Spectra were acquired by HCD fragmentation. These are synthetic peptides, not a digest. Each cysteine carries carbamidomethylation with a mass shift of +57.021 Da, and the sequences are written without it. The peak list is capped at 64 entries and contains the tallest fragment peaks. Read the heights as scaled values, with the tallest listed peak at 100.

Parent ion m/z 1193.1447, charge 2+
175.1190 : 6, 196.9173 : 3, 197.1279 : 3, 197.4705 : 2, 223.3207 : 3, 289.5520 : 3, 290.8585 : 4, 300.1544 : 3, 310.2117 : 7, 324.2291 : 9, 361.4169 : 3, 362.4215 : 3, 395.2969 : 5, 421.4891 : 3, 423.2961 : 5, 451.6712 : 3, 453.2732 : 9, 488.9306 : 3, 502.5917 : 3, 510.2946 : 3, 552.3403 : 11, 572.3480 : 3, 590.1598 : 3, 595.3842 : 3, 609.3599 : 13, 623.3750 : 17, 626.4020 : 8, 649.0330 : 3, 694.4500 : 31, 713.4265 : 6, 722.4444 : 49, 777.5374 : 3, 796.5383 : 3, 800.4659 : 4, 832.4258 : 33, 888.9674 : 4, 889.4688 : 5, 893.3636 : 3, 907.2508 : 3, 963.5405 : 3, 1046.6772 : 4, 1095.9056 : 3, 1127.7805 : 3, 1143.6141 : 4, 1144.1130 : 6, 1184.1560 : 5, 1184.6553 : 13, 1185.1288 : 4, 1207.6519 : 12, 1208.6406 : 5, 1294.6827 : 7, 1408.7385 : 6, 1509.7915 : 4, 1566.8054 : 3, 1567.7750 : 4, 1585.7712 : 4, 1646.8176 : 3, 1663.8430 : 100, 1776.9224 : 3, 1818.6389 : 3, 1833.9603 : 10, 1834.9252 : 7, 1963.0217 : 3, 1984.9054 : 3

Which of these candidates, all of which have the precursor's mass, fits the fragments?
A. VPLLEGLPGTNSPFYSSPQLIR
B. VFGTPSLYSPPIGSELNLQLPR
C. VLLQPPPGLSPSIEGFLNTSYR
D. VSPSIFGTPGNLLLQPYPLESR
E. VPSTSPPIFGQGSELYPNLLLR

Best fit: A

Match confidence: very strong
Labelled peaks: 175.1190 y1 | 197.1279 b2 | 300.1544 int LEG | 310.2117 b3 | 324.2291 int PLL | 423.2961 b4 | 453.2732 int PLLE | 510.2946 int PLLEG | 552.3403 b5 | 609.3599 b6 | 623.3750 int PLLEGL | 626.4020 y5 | 694.4500 a7 | 713.4265 y6 | 722.4444 b7 | 800.4659 y7 | 832.4258 y15(2+) | 888.9674 y16(2+) | 889.4688 y16(2+) iso1 | 963.5405 y8 | 1143.6141 y21(2+) | 1144.1130 y21(2+) iso1 | 1184.1560 precursor-H2O(2+) | 1184.6553 precursor-H2O(2+) iso1 | 1207.6519 y10 | 1294.6827 y11 | 1408.7385 y12 | 1509.7915 y13 | 1566.8054 y14 | 1646.8176 y15-NH3 | 1663.8430 y15 | 1776.9224 y16 | 1833.9603 y17 | 1963.0217 y18